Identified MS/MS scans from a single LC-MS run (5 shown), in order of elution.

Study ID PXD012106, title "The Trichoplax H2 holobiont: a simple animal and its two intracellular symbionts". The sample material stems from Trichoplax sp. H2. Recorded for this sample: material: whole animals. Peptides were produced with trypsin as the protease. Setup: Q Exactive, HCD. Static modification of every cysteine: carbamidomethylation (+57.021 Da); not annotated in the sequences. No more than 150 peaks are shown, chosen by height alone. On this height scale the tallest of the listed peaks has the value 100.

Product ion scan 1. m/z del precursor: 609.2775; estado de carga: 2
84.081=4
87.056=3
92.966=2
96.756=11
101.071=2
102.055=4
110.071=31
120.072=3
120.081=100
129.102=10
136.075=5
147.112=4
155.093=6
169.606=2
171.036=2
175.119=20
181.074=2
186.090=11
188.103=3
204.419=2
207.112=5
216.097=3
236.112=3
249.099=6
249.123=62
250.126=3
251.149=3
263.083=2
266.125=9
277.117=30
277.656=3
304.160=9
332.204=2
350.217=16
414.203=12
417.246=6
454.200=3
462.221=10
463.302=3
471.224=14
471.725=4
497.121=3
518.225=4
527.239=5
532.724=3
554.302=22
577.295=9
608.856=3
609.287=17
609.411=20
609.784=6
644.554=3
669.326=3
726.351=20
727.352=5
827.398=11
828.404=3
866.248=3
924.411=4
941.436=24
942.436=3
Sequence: FENTGDHLER [0.90]
Calculated monoisotopic mass: 1216.5473 Da; Precursor mass error: -5.6 ppm; Cleavages seen: 8 of 9; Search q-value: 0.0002
Ions assigned:
* 87.056 = imm N
* 102.055 = imm E
* 110.071 = imm H
* 120.081 = imm F
* 175.119 = y1
* 188.103 = NT-CO internal
* 216.097 = NT internal
* 249.123 = a2
* 250.126 = a2 iso1
* 251.149 = HL internal
* 277.117 = b2
* 304.160 = y2
* 414.203 = y7^2+
* 417.246 = y3
* 462.221 = y8-H2O^2+
* 471.224 = y8^2+
* 471.725 = y8^2+ iso1
* 554.302 = y4
* 669.326 = y5
* 726.351 = y6
* 727.352 = y6 iso1
* 827.398 = y7
* 828.404 = y7 iso1
* 924.411 = y8-NH3
* 941.436 = y8
* 942.436 = y8 iso1

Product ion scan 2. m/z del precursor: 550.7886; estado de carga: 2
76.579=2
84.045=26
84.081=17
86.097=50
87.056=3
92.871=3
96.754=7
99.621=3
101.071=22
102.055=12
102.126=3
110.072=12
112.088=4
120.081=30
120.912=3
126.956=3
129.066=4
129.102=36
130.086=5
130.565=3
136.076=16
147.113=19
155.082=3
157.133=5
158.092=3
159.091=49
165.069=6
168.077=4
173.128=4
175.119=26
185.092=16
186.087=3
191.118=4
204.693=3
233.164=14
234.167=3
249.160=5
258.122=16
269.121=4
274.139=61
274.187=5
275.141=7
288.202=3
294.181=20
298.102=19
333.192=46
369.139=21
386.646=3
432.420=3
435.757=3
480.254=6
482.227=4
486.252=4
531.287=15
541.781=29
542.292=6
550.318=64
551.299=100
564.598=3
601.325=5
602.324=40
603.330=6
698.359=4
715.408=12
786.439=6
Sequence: QGEALALNER [0.99]
Calculated monoisotopic mass: 1099.5622 Da; Precursor mass error: +0.4 ppm; Cleavages seen: 6 of 9; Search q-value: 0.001
Ions assigned:
* 84.045 = imm E-H2O
* 86.097 = imm L/I
* 87.056 = imm N
* 101.071 = a1
* 102.055 = imm E
* 112.088 = imm R-NH3
* 158.092 = a2
* 168.077 = b2-H2O
* 175.119 = y1
* 186.087 = b2
* 298.102 = b3-NH3
* 369.139 = b4-NH3
* 482.227 = b5-NH3
* 531.287 = y4
* 541.781 = precursor-H2O^2+
* 602.324 = y5
* 603.330 = y5 iso1
* 715.408 = y6
* 786.439 = y7

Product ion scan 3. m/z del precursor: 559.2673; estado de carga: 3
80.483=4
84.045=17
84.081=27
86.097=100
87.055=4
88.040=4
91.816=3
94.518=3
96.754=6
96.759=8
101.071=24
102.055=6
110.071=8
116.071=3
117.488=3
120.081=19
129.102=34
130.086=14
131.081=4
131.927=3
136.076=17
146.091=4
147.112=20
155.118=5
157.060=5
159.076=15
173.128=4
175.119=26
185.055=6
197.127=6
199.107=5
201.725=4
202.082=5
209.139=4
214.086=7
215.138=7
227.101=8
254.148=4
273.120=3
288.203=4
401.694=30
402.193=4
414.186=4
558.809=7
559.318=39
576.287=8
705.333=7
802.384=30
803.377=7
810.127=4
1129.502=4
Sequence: SNQCLASLPEYTHR [0.90]
Calculated monoisotopic mass: 1674.7784 Da; Precursor mass error: +1.0 ppm; Cleavages seen: 5 of 13; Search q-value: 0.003
Ions assigned:
* 84.045 = imm E-H2O
* 86.097 = imm L/I
* 87.055 = imm N
* 101.071 = imm Q
* 102.055 = imm E
* 110.071 = imm H
* 131.081 = AS-CO internal
* 136.076 = imm Y
* 159.076 = AS internal
* 175.119 = y1
* 185.055 = b2-NH3
* 199.107 = PE-CO internal
* 202.082 = b2
* 227.101 = PE internal
* 401.694 = y6^2+
* 402.193 = y6^2+ iso1
* 576.287 = y4
* 705.333 = y5
* 802.384 = y6

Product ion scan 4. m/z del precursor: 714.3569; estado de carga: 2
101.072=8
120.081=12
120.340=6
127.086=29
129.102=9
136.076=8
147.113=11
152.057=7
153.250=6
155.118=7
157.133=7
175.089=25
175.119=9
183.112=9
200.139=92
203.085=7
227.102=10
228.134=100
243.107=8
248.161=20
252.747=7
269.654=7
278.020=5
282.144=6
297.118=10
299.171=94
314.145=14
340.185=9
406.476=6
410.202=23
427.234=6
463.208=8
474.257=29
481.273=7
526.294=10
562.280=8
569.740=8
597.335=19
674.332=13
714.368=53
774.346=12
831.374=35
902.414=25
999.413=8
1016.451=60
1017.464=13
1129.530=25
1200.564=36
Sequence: NIAINAGPDVCQR [0.99]
Calculated monoisotopic mass: 1426.6987 Da; Precursor mass error: +0.4 ppm; Cleavages seen: 9 of 12; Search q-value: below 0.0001
Ions assigned:
* 101.072 = imm Q
* 175.119 = y1
* 200.139 = a2
* 228.134 = b2
* 243.107 = NAG internal
* 282.144 = b3-NH3
* 299.171 = b3
* 463.208 = y3
* 526.294 = b5
* 562.280 = y4
* 597.335 = b6
* 774.346 = y6
* 831.374 = y7
* 902.414 = y8
* 999.413 = y9-NH3
* 1016.451 = y9
* 1129.530 = y10
* 1200.564 = y11

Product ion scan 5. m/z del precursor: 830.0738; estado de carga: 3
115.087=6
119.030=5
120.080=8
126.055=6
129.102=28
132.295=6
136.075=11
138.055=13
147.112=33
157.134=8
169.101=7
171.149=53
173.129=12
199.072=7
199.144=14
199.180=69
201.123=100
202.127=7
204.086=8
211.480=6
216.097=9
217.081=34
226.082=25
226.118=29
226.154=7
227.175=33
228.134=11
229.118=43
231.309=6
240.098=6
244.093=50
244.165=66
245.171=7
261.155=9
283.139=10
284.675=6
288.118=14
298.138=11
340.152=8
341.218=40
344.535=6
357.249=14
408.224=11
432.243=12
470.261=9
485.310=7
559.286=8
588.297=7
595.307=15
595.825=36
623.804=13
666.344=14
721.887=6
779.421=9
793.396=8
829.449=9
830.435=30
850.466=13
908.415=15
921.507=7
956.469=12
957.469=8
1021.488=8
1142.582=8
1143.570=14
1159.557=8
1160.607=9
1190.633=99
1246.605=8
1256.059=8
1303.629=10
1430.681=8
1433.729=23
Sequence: VVGDPFTNVQQGPQIDQEQFNK [0.90]
Calculated monoisotopic mass: 2487.2030 Da; Precursor mass error: -1.4 ppm; Cleavages seen: 9 of 21; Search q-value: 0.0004
Ions assigned:
* 120.080 = imm F
* 129.102 = y1-H2O
* 147.112 = y1
* 171.149 = a2
* 199.144 = b2
* 261.155 = y2
* 408.224 = y3
* 623.804 = y10^2+
* 793.396 = y6
* 908.415 = y7
* 1021.488 = y8
* 1246.605 = y10
* 1303.629 = y11